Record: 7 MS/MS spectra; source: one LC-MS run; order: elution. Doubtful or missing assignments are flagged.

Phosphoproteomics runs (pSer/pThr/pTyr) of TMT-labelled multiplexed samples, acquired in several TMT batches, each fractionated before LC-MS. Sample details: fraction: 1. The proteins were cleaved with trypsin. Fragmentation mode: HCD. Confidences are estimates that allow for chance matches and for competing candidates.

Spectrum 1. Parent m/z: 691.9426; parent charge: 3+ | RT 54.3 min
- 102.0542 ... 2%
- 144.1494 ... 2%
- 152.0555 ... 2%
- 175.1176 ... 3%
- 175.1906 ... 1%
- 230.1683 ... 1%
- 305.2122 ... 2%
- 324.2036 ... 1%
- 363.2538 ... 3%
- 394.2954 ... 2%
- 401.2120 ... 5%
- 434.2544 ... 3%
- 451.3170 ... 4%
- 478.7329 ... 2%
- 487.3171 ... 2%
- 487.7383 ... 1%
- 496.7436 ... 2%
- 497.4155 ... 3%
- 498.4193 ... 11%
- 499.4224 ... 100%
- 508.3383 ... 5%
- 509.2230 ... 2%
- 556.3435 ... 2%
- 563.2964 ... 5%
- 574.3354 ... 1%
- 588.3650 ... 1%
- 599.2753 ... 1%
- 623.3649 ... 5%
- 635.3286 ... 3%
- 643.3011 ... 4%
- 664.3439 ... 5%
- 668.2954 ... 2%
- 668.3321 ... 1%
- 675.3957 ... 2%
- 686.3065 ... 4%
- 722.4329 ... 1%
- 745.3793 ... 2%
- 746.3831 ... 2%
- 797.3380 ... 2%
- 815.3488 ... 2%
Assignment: (tmtpro)-S(ph)LTSSDDAESS(ph)EPER - 0.35; (tmtpro)-S(ph)LTSSDDAES(ph)SEPER - 0.10
The site of the modification is ambiguous.
Peak labels, taking the likeliest candidate:
102.0542,Imm-E
175.1176,y1
305.2122,tag ion
401.2120,y3
487.3171,b2-H3PO4
588.3650,b3-H3PO4
599.2753,y5-H3PO4
668.3321,b3-H2O
675.3957,b4-H3PO4
686.3065,y6-H3PO4
815.3488,y7-H3PO4

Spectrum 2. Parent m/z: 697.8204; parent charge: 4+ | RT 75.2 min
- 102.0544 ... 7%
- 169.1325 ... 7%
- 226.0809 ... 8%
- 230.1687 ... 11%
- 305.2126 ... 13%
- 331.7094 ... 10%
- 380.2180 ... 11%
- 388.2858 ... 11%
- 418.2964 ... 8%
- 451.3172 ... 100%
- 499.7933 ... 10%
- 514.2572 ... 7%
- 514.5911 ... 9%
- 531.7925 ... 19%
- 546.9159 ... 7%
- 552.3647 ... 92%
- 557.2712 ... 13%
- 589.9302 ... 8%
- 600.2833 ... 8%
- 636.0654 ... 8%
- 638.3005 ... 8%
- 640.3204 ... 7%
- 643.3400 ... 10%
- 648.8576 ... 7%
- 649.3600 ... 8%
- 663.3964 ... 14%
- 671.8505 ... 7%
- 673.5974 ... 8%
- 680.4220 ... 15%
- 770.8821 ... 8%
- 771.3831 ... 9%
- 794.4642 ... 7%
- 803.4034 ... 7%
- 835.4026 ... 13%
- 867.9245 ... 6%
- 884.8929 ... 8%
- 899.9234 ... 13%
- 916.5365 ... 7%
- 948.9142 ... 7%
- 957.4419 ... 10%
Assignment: (tmtpro)-IM(ox)GFHRPGS(ph)GS(ph)EEENQTK(tmtpro) - 0.85
Peak labels:
102.0544,Imm-E
305.2126,tag ion
331.7094,y3-H2O++
418.2964,b1
451.3172,y1
531.7925,b6++
552.3647,y2
643.3400,b9-H3PO4++
663.3964,y3-NH3
671.8505,b10-H3PO4++
680.4220,y3
794.4642,y4
948.9142,b14-H3PO4++

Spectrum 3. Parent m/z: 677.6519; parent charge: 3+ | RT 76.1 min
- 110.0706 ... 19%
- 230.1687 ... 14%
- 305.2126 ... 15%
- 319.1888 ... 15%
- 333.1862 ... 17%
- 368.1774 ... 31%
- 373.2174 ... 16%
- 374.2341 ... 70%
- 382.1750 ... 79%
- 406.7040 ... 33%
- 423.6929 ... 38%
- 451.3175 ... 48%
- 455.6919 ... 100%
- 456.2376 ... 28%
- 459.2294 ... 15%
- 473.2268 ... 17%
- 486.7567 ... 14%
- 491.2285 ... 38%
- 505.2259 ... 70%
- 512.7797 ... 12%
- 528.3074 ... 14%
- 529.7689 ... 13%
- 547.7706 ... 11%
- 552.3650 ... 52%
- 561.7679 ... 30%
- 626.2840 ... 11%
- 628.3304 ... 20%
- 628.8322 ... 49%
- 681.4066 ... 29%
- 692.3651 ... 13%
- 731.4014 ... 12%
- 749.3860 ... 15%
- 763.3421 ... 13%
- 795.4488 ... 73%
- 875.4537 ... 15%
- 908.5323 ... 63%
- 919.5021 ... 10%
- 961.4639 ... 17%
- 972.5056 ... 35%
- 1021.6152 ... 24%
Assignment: (tmtpro)-S(ph)GGGFGPDPGSGTTVPTR - 0.85
Peak labels:
305.2126,tag ion
373.2174,y3
486.7567,y10++
692.3651,b5-H3PO4
731.4014,y7
749.3860,b6-H3PO4
875.4537,y9
961.4639,b8-H3PO4
972.5056,y10

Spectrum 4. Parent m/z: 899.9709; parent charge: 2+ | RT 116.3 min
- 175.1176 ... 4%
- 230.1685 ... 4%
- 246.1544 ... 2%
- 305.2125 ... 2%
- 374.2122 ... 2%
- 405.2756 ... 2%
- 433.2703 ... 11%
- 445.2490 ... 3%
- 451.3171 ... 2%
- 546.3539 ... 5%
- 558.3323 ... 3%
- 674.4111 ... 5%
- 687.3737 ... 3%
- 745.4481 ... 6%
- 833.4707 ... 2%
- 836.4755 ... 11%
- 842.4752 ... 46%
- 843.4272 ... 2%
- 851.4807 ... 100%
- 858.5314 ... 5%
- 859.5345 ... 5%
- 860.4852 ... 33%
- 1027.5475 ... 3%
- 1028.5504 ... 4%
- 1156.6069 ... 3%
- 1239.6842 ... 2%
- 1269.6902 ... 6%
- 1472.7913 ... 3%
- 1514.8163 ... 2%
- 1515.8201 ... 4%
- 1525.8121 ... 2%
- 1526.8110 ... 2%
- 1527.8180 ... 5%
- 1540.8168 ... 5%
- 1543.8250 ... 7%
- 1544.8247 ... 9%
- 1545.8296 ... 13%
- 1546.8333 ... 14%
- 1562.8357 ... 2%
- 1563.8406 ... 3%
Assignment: (tmtpro)-QLQALS(ph)SELAQAR - 0.50; (tmtpro)-QLQALSS(ph)ELAQAR - 0.45
The site of the modification is ambiguous.
Peak labels, taking the likeliest candidate:
175.1176,y1
246.1544,y2
305.2125,tag ion
374.2122,y3
405.2756,a1
433.2703,b1
445.2490,y4
546.3539,b2
558.3323,y5
674.4111,b3
687.3737,y6
745.4481,b4
843.4272,y8-H3PO4
858.5314,b5
859.5345,b5 13C
1027.5475,y10-H3PO4

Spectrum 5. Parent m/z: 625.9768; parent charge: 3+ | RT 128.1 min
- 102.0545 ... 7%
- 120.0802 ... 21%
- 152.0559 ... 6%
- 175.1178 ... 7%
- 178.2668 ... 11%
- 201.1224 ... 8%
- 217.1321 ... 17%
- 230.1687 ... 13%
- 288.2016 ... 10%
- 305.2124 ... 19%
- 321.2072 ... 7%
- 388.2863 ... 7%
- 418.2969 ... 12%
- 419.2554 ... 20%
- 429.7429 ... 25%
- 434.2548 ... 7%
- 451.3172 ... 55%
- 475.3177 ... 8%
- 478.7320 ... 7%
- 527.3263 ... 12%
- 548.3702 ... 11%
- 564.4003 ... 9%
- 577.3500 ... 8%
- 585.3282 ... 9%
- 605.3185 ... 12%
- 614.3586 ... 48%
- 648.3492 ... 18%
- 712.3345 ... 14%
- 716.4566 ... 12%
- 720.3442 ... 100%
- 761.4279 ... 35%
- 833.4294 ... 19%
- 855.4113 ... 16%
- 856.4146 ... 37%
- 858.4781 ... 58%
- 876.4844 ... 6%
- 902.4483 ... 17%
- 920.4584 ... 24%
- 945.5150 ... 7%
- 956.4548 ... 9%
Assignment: (tmtpro)-ENGDLSPFSGIS(ph)LR - 0.95
Peak labels:
102.0545,Imm-E
120.0802,Imm-F
175.1178,y1
201.1224,internal LS
288.2016,y2
305.2124,tag ion
429.7429,y8-H3PO4++
434.2548,b1
478.7320,y8++
527.3263,y5-H3PO4
605.3185,b3
614.3586,y6-H3PO4
712.3345,y6
720.3442,b4
761.4279,y7-H3PO4
833.4294,b5
858.4781,y8-H3PO4
902.4483,b6-H2O
920.4584,b6
945.5150,y9-H3PO4
956.4548,y8

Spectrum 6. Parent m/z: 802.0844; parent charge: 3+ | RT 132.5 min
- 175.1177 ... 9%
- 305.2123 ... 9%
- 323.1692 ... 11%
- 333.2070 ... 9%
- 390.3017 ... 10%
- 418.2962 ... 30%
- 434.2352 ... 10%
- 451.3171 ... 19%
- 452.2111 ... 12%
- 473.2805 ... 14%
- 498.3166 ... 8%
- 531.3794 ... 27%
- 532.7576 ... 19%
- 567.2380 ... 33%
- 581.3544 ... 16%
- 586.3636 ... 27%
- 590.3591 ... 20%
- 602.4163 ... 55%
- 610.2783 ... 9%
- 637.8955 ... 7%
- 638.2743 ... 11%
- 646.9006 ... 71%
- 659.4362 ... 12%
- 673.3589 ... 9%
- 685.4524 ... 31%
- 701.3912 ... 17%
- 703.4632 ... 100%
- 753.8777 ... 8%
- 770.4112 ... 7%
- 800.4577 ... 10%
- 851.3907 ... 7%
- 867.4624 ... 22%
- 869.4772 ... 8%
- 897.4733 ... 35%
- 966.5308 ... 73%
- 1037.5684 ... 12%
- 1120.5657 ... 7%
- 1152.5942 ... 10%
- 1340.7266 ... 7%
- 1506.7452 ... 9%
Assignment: (tmtpro)-ILATPPQEDAPS(ph)VDIANIR - 0.99
Peak labels:
175.1177,y1
305.2123,tag ion
323.1692,internal PPQ
390.3017,a1
418.2962,b1
452.2111,internal PPQE
473.2805,y4
531.3794,b2
532.7576,y9++
567.2380,internal PPQED
586.3636,y5
602.4163,b3
638.2743,internal PPQEDA
685.4524,b4-H2O
701.3912,y6
703.4632,b4
753.8777,y14-H3PO4++
800.4577,y7
851.3907,y15++
869.4772,y8-H3PO4
966.5308,y9-H3PO4
1037.5684,y10-H3PO4
1152.5942,y11-H3PO4
1340.7266,b10
1506.7452,y14-H3PO4

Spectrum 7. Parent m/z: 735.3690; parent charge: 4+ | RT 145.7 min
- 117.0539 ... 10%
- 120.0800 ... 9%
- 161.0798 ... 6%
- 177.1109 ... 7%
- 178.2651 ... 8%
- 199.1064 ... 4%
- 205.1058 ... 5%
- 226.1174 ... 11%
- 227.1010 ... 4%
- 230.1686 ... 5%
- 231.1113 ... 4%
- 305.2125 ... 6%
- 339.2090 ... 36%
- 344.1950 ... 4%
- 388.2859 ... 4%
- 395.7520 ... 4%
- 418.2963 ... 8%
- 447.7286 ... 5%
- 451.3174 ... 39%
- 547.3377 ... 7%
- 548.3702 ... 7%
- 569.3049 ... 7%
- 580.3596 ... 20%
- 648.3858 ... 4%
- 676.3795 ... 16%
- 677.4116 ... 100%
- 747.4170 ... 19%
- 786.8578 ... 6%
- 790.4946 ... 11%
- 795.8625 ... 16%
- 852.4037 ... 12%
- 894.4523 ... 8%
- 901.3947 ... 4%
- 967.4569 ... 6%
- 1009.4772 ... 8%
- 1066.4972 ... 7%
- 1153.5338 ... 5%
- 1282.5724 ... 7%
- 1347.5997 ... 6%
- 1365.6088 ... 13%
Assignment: (tmtpro)-IEEAM(ox)DGSET(ph)PQLFTVLPEK(tmtpro) - 0.98
Peak labels:
120.0800,Imm-F
199.1064,internal PE-CO
226.1174,internal PQ
227.1010,internal PE
305.2125,tag ion
339.2090,y3++
395.7520,y4++
418.2963,b1
451.3174,y1
547.3377,b2
580.3596,y2
648.3858,a3
676.3795,b3
677.4116,y3
747.4170,b4
790.4946,y4
894.4523,b5
1009.4772,b6
1066.4972,b7
1153.5338,b8
1282.5724,b9
1365.6088,b10-H3PO4